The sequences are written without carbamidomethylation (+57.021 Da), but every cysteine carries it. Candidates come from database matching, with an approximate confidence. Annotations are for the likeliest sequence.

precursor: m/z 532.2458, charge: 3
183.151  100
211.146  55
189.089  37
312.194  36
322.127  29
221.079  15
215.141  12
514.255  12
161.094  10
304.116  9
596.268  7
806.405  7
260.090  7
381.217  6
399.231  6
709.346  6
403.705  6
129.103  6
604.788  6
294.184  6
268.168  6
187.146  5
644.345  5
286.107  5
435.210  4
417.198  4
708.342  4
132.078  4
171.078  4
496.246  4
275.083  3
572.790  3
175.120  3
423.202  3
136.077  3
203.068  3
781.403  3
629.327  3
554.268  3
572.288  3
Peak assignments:
ion	m/z
y1+	175.120
b2+	275.083
y7++	423.202
y6+	708.342
Proposed sequence: NCLTNFHGM[+15.9949]DLTR, probability 90%
Precursor mass error: +8.0 ppm | Matched intensity: 3% | Bonds covered: 4 of 12 | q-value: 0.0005 | Taxon: Homo sapiens | Order taken from the database: N1-C2, L3-F6, G8-T12

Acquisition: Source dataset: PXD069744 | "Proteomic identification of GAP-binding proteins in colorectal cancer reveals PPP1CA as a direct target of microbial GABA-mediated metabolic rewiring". Derived from Homo sapiens. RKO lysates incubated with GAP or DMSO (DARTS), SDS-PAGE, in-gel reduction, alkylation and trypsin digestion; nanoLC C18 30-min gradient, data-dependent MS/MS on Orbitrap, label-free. Sample conditions: strain: RKO; material: cell lysate; health: colorectal cancer; treatment: glyceraldehyde 3-phosphate. The digest was prepared with trypsin. Which instrument and fragmentation? Orbitrap Fusion Lumos and HCD.